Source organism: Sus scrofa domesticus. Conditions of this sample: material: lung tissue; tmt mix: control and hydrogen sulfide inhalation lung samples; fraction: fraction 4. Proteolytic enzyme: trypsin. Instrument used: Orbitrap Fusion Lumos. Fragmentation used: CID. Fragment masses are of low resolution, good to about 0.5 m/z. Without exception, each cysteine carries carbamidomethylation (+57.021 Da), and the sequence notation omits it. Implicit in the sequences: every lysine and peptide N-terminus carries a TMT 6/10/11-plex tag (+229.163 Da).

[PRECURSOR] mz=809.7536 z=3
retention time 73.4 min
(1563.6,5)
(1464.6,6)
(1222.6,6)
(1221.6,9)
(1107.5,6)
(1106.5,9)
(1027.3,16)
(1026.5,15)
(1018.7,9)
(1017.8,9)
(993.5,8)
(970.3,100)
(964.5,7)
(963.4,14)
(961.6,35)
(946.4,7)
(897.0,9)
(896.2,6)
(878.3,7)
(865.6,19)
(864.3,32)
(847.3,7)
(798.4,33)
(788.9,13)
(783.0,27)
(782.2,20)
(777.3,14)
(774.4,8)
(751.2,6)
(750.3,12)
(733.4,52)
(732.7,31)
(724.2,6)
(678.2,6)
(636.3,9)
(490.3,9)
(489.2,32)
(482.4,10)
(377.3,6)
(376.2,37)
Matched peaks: {"y1 +K": 376.2, "y2 +L": 489.2, "y3 +M(ox)": 636.3, "y4 +N": 750.3, "y5 +N": 864.3, "y6 +V": 963.4, "y6^2+": 482.4, "b4": 678.2, "b5 +V": 777.3, "b6 +T": 878.3, "b7 +D": 993.5, "b8 +L": 1106.5, "b9 +D": 1221.6, "b11 +NE": 1464.6, "b11^2+": 732.7, "b12 +V": 1563.6, "b12^2+": 782.2, "b14^2+ +NN": 896.2, "b15^2+ +M(ox)": 970.3, "b16^2+ +L": 1026.5, "y5-NH3": 847.3, "y6-NH3": 946.4, "y1 isotope": 377.3, "y2 isotope": 490.3, "y4 isotope": 751.2, "y6 isotope": 964.5, "b8 isotope": 1107.5, "b9 isotope": 1222.6}
Potential peptides:
  TFAEVTDLDNEVNNM(ox)LK [99%]
Elemental formula: C99[13C]8H173N23[15N]2O36S
Calculated monoisotopic mass: 2426.2405 Da
Error: -0.6 ppm
Cleavages seen: 12 of 16
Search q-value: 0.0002
Observed mass: 2426.239 Da